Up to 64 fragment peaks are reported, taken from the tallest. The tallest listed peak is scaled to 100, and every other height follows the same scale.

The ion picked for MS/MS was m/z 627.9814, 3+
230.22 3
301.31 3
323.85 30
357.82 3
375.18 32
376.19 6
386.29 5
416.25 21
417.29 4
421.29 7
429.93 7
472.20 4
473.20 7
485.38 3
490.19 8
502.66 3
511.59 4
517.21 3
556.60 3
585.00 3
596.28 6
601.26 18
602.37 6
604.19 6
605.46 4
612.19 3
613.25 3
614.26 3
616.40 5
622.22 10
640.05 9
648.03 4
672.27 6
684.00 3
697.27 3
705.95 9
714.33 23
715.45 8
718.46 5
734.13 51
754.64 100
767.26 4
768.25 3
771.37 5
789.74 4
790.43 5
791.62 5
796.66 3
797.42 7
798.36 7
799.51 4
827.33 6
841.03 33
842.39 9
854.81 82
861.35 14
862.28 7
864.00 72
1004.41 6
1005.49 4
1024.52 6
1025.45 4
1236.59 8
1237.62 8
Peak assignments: 754.64 b11²⁺; 854.81 b13²⁺; 734.13 y12²⁺; 375.18 y3; 323.85 y5²⁺; 714.33 b5; 416.25 b2; 601.26 b4; 861.35 b6; 622.22 p-H2O³⁺; 490.19 y4; 1236.59 b9; 715.45 b5 isotope; 862.28 b6 isotope; 376.19 y3 isotope; 1024.52 b7; 1004.41 y8-NH3; 602.37 b4 isotope; 472.20 y4-H2O; 1005.49 y8-NH3 isotope; 1025.45 b7 isotope; 417.29 b2 isotope
Putative IDs:
1) [TMT6plex]-ADGQLFYPDRDAER (confidence 99%)
Mods: a TMT 6/10/11-plex tag on the N-terminus
Formula: C79[13C]4H125N22[15N]O27
Error: +0.2 ppm
Explained intensity: 60%
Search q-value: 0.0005
Source protein: E3 ubiquitin-protein ligase HERC2 (PAPYR_6903, A0ABQ8UH86)
Stretches of unproven order: A1-D2, G3-Q4, P8-D9, A12-E13

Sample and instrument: This sample is of Paratrimastix pyriformis origin. Differential centrifugation fractions (9 pellets plus cytosol); SP3 trypsin digestion; TMT10plex labelling; pooled and high-pH reversed-phase fractionated into 8 fractions; nanoLC on 50 cm EASY-Spray column, Orbitrap Fusion SPS-MS3. Recorded for this sample: material: cells; tmt channels: differential centrifugation subcellular fractions (LOPIT). Digestion was done with trypsin. Instrument = Orbitrap Fusion; fragmentation = CID. Fragments were measured at unit resolution, so match them within 0.5 m/z.